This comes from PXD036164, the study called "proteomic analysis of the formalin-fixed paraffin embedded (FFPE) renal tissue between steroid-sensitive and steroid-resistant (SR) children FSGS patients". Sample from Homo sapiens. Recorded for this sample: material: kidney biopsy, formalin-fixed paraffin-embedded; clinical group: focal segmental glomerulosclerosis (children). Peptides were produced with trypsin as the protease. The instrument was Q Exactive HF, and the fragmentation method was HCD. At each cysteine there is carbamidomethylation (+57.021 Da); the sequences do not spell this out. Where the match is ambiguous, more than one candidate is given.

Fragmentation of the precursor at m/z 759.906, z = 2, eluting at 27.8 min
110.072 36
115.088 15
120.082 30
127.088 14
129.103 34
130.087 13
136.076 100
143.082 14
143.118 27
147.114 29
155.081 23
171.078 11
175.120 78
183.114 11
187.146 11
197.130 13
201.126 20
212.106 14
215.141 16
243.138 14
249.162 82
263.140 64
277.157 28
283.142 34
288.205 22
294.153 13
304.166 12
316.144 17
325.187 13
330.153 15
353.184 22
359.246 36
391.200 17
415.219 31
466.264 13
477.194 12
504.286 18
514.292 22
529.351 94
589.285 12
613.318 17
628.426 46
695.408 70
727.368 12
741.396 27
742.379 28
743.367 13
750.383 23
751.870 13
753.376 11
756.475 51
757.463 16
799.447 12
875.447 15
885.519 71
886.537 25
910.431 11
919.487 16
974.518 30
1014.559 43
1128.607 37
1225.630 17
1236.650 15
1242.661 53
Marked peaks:
- y1+, 175.120
- y2+, 288.205
- y3+, 359.246
- y5+, 529.351
- y6+, 628.426
- y7+, 756.475
- y8+, 885.519
- y9+, 1014.559
- y10+, 1128.607
- y11+, 1242.661
- b2+, 277.157
- b3+, 391.200
- y11-NH3+, 1225.630
- y11-NH3++, 613.318
- a2+, 249.162
- imm Y, 136.076
Interpretation: LYNNEEQVGLAIR [very high, 99%]
Elemental formula: C66H107N19O22; Monoisotopic mass: 1517.7838 Da; Backbone bonds with an ion: 10 of 12; Measured neutral mass: 1517.797 Da; Cleavage: one end was not made by the enzyme; Residues the ladder does not order: L1-Y2, G9-L10